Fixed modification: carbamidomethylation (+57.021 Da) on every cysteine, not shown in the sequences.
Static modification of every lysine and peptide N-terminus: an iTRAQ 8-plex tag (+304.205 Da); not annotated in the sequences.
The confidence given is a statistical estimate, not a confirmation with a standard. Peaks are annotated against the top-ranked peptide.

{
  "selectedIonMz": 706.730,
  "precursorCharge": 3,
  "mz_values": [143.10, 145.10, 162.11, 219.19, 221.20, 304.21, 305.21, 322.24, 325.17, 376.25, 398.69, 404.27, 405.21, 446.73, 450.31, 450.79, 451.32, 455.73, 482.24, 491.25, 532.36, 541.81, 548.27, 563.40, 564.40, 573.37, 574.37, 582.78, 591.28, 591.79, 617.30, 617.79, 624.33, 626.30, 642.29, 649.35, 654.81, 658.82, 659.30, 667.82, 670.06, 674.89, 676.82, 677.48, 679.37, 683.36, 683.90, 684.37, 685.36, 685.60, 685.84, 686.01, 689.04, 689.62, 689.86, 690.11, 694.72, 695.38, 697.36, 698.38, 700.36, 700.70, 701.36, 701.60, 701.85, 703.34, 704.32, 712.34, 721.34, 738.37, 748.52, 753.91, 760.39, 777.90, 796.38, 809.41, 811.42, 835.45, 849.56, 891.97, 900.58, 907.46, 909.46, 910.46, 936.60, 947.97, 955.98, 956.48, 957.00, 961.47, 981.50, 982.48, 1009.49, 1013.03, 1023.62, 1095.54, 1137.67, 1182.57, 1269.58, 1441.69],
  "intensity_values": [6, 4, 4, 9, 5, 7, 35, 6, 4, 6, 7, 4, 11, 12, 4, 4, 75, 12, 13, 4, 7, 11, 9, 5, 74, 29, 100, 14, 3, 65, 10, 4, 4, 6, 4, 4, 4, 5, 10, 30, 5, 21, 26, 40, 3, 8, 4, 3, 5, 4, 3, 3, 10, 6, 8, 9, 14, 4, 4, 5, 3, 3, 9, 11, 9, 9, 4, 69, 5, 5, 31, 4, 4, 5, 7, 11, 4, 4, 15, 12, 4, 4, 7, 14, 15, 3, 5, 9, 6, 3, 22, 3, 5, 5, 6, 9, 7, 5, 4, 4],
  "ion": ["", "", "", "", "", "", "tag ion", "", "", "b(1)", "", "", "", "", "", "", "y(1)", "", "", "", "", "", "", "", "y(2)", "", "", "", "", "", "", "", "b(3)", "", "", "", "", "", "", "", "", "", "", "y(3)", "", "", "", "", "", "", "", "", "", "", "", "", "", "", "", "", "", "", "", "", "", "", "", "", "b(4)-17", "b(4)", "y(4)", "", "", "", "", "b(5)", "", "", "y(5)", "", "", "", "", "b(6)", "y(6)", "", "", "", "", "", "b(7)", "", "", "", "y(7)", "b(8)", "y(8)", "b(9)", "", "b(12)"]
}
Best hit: ATM[+15.9949]NATANSSTALLK [near certain, 99%]
Elemental formula: C75[13C]14H156N24[15N]2O30S | Share of listed intensity explained: 33% | Taxon: Phaeodactylum tricornutum

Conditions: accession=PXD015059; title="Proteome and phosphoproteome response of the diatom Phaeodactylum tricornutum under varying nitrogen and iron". Material from Phaeodactylum tricornutum was analysed. The sample: material: cells. Protein cleavage by trypsin. Instrument used: LTQ Orbitrap Velos.